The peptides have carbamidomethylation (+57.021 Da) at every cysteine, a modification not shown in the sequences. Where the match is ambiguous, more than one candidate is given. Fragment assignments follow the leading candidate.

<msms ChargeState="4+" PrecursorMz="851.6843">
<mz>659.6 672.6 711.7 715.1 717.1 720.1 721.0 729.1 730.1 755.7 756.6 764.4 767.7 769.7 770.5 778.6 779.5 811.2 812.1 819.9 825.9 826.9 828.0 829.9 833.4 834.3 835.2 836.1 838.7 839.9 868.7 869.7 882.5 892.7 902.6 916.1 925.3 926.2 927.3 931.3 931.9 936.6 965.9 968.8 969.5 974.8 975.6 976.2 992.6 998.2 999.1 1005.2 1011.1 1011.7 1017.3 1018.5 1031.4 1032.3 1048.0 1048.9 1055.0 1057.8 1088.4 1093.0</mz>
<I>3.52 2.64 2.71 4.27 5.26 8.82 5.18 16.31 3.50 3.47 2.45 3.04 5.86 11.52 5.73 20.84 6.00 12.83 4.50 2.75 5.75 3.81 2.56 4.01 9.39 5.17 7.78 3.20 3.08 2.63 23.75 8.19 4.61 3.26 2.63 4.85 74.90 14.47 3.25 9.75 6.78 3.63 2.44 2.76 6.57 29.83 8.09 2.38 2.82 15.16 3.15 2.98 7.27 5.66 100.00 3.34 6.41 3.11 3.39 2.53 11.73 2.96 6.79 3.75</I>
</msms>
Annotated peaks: 811.2 (y15++); 868.7 (y16++); 925.3 (y17++); 974.8 (y18++); 931.3 (y25+++); 998.2 (y27+++); 1017.3 (y28+++); 729.1 (b14++); 778.6 (b15++)
Possible identities:
1. GANIGSLFCHATNLVLDSTDFLGEVITKPGTR | 99%
Modified residues: only the fixed ones
Elemental formula: C149H239N41O48S
Calculated monoisotopic mass: 3402.7242 Da
Precursor error: -4.7 ppm
Share of listed intensity explained: 53%
Cleavages seen: 7 of 31
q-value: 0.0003
Taxon: Chlamydomonas reinhardtii
Neutral mass: 3402.708 Da

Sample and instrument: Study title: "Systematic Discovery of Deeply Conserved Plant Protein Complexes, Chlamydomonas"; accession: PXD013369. Sample: Chlamydomonas reinhardtii. Experimental condition: run type: fraction series; strain: UTEX 2337 (cell wall-less); material: whole cells; extract: nuclear extract (CelLytic PN kit); method: size exclusion fractionation (BioSep-SEC-s4000), Orbitrap Fusion; fraction: 34. The sample was digested using trypsin. Low-resolution MS/MS; allow 0.5 m/z on fragment masses.